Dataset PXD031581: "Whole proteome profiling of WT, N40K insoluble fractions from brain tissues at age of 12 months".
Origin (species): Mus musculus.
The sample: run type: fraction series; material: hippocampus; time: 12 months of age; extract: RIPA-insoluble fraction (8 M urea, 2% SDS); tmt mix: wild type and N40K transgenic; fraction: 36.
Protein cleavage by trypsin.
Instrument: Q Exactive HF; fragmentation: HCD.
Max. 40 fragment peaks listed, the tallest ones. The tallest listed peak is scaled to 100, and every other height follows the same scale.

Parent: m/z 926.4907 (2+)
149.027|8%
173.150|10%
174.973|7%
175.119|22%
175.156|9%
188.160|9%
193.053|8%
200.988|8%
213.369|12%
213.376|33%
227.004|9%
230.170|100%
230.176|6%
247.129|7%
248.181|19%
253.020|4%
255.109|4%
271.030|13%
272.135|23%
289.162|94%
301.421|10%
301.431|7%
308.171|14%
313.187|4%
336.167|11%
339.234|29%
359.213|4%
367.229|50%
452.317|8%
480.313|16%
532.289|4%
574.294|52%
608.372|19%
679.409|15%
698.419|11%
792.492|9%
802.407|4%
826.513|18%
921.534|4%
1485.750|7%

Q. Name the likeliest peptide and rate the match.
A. (+229.16)-HLQALEELDLGDNR 0.99

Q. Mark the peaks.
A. {"y1": 175.119, "intact tag": 230.170, "y2-NH3": 272.135, "y2": 289.162, "int. LQA": 313.187, "a1": 339.234, "b1": 367.229, "a2": 452.317, "b2": 480.313, "y5": 574.294, "b3": 608.372, "b4": 679.409, "b5": 792.492, "y7": 802.407, "b6": 921.534, "y13": 1485.750}

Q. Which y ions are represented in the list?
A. y1, y2, y5, y7 and y13.

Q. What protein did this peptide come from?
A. Reticulon-4 receptor-like 2 (Rtn4rl2, Q7M6Z0), residues 104 to 117.

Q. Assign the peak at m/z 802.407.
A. The ion observed at m/z 802.407 is y7. It represents the last 7 residues (LDLGDNR), charge 1+.